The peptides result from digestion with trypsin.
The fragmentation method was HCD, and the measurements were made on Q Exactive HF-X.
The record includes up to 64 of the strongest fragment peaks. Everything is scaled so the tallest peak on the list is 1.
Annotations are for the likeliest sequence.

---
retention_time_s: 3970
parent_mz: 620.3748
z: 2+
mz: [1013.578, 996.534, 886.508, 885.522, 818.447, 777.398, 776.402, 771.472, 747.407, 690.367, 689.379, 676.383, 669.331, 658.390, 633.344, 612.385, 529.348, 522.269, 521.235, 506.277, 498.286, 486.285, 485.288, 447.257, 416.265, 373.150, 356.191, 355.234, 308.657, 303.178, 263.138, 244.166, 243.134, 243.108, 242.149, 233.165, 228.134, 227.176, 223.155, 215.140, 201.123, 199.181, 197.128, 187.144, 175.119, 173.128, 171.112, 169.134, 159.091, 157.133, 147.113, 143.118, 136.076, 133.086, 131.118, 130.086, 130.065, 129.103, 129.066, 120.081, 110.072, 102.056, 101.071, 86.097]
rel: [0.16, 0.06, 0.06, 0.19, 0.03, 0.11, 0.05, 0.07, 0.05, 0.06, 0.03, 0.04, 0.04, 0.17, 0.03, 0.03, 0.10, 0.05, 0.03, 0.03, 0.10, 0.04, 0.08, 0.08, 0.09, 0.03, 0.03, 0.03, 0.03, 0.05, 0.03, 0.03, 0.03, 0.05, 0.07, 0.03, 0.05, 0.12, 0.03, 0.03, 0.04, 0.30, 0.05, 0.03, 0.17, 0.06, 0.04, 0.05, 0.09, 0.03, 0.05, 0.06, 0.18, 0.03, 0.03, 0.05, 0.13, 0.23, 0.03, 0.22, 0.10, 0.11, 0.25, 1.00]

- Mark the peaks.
  y1 175.12; y2 303.18; y3 416.27; y4 529.35; y5 658.39; y6 771.47; y7 885.52; y8 1013.58; b2 227.18; b3 355.23; y8-H2O^2+ 498.29; a2 199.18; int LE-CO 215.14; int NL 228.13; int LQ 242.15; int QN 243.11; int LE 243.13; int LQN 356.19; L/I immonium 86.10; Q immonium 101.07; E immonium 102.06

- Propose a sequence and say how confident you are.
  - LLQNLEILQR (99%)

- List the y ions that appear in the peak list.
  y1, y2, y3, y4, y5, y6, y7 and y8.

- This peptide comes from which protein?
  Oxysterol-binding protein-related protein 6 (OSBPL6, Q9BZF3), residues 278 to 287.

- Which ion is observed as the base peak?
  m/z 86.097 is labelled L/I immonium, which refers to the immonium ion of leucine or isoleucine.

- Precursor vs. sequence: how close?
  Error in ppm: +0.3 (calculated m/z 620.3746).